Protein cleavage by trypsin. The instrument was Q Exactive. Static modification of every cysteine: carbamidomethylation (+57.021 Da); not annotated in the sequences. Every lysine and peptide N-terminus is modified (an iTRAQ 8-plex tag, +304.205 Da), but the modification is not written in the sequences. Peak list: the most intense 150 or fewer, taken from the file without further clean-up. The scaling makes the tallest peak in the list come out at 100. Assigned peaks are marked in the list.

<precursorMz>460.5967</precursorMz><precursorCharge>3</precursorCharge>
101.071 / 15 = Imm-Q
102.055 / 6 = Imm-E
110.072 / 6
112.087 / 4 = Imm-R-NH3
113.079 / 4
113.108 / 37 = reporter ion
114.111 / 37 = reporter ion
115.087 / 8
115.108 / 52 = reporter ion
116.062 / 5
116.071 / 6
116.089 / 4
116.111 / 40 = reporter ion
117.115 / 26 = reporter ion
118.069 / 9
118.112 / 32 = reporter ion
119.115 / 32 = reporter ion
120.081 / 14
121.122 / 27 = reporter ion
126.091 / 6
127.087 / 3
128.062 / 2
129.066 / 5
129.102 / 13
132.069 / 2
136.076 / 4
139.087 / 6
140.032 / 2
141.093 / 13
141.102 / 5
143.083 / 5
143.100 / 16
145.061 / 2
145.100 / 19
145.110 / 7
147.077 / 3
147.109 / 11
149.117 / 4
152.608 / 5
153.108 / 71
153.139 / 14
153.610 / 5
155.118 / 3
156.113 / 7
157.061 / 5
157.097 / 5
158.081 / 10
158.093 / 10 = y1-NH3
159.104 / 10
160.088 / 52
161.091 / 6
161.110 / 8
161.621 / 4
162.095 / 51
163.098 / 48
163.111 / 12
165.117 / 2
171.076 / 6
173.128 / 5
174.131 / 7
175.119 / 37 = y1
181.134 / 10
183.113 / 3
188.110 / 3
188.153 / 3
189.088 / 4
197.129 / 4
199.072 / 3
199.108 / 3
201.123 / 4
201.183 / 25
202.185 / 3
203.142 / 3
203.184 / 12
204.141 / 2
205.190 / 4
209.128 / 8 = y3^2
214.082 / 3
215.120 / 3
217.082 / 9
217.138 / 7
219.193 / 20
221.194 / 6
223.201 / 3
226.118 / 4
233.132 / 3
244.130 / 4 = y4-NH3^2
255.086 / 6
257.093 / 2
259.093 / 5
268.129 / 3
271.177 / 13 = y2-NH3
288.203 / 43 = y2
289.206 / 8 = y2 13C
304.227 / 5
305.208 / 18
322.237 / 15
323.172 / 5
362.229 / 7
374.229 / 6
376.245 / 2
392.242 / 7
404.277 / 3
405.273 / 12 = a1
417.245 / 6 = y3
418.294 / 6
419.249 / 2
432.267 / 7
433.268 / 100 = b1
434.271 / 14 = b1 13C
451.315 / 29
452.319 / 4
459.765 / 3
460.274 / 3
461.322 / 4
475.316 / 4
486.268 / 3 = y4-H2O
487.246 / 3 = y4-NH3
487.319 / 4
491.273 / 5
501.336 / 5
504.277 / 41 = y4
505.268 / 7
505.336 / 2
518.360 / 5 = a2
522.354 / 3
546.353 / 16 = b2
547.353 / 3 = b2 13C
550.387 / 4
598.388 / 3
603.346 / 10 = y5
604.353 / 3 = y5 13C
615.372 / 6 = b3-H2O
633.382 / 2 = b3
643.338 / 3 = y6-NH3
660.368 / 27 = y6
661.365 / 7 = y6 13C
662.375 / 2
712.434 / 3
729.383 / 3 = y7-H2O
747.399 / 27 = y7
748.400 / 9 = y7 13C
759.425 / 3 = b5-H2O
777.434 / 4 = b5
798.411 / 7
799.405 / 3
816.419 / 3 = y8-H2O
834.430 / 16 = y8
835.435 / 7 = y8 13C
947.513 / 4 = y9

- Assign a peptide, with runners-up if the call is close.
  QLSSGVSEIR, 99%

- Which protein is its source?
  Heat shock protein beta-1 (HSPB1, P04792), residues 80 to 89.

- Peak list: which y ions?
  y1, y2, y3, y4, y5, y6, y7, y8 and y9.

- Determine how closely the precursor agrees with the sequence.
  With a calculated m/z of 460.5980, the error comes to -2.9 ppm.

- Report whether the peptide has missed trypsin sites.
  No, none.